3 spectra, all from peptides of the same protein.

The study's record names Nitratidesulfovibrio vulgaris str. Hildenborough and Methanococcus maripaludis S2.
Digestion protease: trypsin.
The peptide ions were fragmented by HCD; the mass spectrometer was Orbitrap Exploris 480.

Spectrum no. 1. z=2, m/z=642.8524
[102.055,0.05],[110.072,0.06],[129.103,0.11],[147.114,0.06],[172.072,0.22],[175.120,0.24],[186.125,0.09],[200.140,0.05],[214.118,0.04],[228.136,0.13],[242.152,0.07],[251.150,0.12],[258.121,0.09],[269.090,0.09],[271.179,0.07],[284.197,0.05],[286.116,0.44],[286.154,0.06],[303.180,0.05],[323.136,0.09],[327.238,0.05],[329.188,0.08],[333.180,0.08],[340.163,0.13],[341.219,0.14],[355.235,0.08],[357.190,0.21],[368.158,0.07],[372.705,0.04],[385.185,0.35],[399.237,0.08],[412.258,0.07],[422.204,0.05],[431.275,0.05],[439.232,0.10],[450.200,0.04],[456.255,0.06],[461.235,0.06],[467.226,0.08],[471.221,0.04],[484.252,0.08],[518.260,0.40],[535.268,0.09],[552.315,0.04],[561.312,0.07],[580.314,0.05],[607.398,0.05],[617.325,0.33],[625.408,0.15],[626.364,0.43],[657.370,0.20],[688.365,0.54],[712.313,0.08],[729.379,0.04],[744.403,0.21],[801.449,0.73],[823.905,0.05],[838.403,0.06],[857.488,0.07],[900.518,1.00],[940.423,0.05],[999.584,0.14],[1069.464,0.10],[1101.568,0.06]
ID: GNNVVLAVGQDAK
How sure: very strong
Fragment matches: 900.518 [y9]; 801.449 [y8]; 688.365 [y7]; 286.116 [b3]; 518.260 [y5]; 385.185 [b4]; 617.325 [y6]; 172.072 [b2]; 357.190 [a4]; 341.219 [internal-LAVG]; 999.584 [y10]; 228.136 [internal-AVG]; 129.103 [y1-H2O]; 258.121 [a3]; 186.125 [internal-NV-CO]; 269.090 [b3-NH3]; 467.226 [b5-NH3]; 333.180 [y3]; 484.252 [b5]; 368.158 [b4-NH3]; 456.255 [a5]; 461.235 [y4]; 147.114 [y1]; 200.140 [y2-H2O]; 284.197 [internal-VLA]; 580.314 [b6-NH3]; 214.118 [internal-NV]
Likely co-fragmented peptide: LHSMGADIDELSPEQRK, charge 3, m/z 642.65; its peaks: 251.150 [b2]; 431.275 [y3]; 657.370 [y5]; 712.313 [b7]; 744.403 [y6]; 857.488 [y7]; 940.423 [b9]; 1069.464 [b10]

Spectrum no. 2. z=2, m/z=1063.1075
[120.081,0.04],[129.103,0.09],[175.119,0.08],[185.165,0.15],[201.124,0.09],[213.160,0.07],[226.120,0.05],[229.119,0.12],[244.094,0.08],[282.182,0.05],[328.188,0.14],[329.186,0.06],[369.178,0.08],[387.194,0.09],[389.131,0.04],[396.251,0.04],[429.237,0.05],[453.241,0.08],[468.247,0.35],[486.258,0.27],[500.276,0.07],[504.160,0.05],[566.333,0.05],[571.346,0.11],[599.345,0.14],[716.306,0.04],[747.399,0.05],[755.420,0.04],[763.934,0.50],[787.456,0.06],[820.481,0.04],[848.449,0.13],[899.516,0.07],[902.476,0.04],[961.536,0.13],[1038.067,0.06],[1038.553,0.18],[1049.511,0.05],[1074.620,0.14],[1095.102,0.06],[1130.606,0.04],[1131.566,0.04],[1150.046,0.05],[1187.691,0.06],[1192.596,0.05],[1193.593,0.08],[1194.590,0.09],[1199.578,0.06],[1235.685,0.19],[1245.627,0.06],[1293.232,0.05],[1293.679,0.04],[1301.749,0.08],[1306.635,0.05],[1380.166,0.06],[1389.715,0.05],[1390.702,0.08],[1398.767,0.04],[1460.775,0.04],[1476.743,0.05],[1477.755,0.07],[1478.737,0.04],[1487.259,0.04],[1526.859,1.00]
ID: DLVTGIPQNIIITSEEVRK
How sure: very strong
Fragment matches: 1526.859 [y13]; 763.934 [y13^2+]; 468.247 [b5-H2O]; 486.258 [b5]; 185.165 [internal-LV-CO]; 599.345 [b6]; 1074.620 [y9]; 328.188 [b3]; 848.449 [y7]; 961.536 [y8]; 229.119 [b2]; 571.346 [a6]; 129.103 [y1-H2O]; 201.124 [a2]; 1301.749 [y11]; 899.516 [y16^2+]; 213.160 [internal-LV]; 747.399 [y6]; 566.333 [internal-PQNII]; 429.237 [b4]; 226.120 [internal-PQ]; 755.420 [y13-NH3^2+]; 820.481 [y14^2+]

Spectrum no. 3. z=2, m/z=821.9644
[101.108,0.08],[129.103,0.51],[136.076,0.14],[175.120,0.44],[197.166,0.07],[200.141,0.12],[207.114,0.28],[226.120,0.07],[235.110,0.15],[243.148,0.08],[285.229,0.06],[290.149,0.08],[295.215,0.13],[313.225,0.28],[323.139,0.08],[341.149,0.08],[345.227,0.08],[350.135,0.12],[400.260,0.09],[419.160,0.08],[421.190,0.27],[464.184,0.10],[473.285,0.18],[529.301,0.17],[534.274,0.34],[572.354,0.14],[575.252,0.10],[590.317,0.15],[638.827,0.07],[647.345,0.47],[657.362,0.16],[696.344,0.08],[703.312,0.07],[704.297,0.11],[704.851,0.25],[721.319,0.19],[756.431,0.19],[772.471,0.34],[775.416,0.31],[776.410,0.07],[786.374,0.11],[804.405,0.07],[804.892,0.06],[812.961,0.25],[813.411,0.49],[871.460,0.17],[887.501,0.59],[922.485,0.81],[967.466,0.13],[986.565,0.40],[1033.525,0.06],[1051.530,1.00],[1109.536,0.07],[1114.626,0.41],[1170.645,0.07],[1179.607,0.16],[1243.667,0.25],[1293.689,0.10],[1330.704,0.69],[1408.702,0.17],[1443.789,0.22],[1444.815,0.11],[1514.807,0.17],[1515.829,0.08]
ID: KAISEQVDSIVQAVR
How sure: very strong
Fragment matches: 1330.704 [y12]; 887.501 [y8]; 175.120 [y1]; 1114.626 [y10]; 986.565 [y9]; 772.471 [y7]; 313.225 [b3]; 1243.667 [y11]; 812.961 [precursor-H2O^2+]; 1443.789 [y13]; 756.431 [b7]; 473.285 [y4]; 871.460 [b8]; 529.301 [b5]; 657.362 [b6]; 572.354 [y5]; 295.215 [b3-H2O]; 200.141 [b2]; 400.260 [b4]; 345.227 [y3]; 101.108 [a1]; 1170.645 [b11]; 285.229 [a3]
Likely co-fragmented peptide: AYDNKEFQIIMDR, charge 2, m/z 821.91; its peaks: 235.110 [b2]; 290.149 [y2]; 350.135 [b3]; 421.190 [y3]; 464.184 [b4]; 534.274 [y4]; 721.319 [b6]; 775.416 [y6]; 922.485 [y7]; 1051.530 [y8]; 1109.536 [b9]; 1408.702 [y11]

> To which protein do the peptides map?
Cell shape-determining protein MreB (mreB-1, Q72DZ0, Nitratidesulfovibrio vulgaris).

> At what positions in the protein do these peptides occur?
GNNVVLAVGQDAK (50-62), DLVTGIPQNIIITSEEVRK (241-259), KAISEQVDSIVQAVR (259-273).

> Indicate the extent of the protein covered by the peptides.
The peptides cover 46 of the 346 residues, i.e. 13%.